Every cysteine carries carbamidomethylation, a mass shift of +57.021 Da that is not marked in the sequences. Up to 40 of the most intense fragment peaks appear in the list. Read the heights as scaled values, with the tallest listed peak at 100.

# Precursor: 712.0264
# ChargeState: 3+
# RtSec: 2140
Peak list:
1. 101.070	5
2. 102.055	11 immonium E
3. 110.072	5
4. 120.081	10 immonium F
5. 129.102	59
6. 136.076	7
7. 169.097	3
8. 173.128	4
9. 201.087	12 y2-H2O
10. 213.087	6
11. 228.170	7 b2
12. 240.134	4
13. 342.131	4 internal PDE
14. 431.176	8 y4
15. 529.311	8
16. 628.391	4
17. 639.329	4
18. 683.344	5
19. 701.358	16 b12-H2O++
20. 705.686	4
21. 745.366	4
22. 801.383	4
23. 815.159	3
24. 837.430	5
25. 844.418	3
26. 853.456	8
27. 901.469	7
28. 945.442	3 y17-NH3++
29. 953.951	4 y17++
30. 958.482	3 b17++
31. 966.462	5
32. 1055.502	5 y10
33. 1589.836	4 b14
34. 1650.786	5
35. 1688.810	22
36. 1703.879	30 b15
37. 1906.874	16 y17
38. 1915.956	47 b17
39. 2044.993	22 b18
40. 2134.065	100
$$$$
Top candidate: VKEFFNGKEPSRGINPDEA
Certainty: 0.90
Mods: none
Precursor mass error: +3.9 ppm
Share of listed intensity explained: 42%
Protein's organism: Mus musculus
Measured neutral mass: 2133.057 Da

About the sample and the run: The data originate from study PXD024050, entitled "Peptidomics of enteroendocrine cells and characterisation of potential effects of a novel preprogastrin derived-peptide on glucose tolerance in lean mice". Source species: Mus musculus. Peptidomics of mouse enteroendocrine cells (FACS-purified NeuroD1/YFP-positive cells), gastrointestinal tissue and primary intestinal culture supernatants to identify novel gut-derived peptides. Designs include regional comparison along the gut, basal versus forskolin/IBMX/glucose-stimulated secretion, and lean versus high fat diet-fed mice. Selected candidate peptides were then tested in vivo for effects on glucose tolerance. Protease digestion: not performed. Tandem mass spectra were obtained on Q Exactive.